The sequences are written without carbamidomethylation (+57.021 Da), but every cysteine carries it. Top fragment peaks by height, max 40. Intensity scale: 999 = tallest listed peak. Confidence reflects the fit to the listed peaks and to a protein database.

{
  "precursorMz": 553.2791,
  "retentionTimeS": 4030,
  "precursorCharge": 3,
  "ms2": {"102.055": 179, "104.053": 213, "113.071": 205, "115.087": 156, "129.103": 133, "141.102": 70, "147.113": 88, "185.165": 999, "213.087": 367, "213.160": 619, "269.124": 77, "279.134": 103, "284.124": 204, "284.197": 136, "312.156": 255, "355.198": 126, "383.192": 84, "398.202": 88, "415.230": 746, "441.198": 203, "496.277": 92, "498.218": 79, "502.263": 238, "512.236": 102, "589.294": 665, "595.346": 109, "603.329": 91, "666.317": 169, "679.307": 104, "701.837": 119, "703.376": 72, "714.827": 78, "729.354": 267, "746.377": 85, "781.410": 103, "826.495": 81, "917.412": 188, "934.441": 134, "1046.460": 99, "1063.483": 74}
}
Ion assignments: y(1) at 147.113, y(4) at 415.230, y(5) at 502.263, y(6) at 589.294, y(7) at 746.377, y(9) at 934.441, y(10) at 1063.483, b(2) at 213.160, b(3) at 284.197, b(5) at 496.277, b(6) at 595.346, b(8) at 781.410, y(1)-H2O at 129.103, y(4)-NH3 at 398.202, y(7)-NH3 at 729.354, y(9)-NH3 at 917.412, y(10)-NH3 at 1046.460, y(13)-NH3(2+) at 679.307, y(14)-NH3(2+) at 714.827, a(2) at 185.165, internal-PD at 213.087, internal-PGN at 269.124, internal-APD at 284.124, internal-PDV at 312.156, internal-VAPD at 383.192, internal-PDVE at 441.198, internal-PDVEG at 498.218, Imm-E at 102.055, Imm-M at 104.053
Assignment: LVAPDVEGMR[Deamidated]SSPGNK 99%
Monoisotopic mass: 1656.8141 Da
Intensity explained: 84%
Measured neutral mass: 1656.815 Da
Residues whose order the peaks leave open: L1-V2, P4-D5, P13-N15

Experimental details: The specimen is from Homo sapiens. Conditions of this sample: material: saliva; clinical group: healthy; fraction: 1. Protein digestion was performed with trypsin. The spectra were recorded with HCD fragmentation.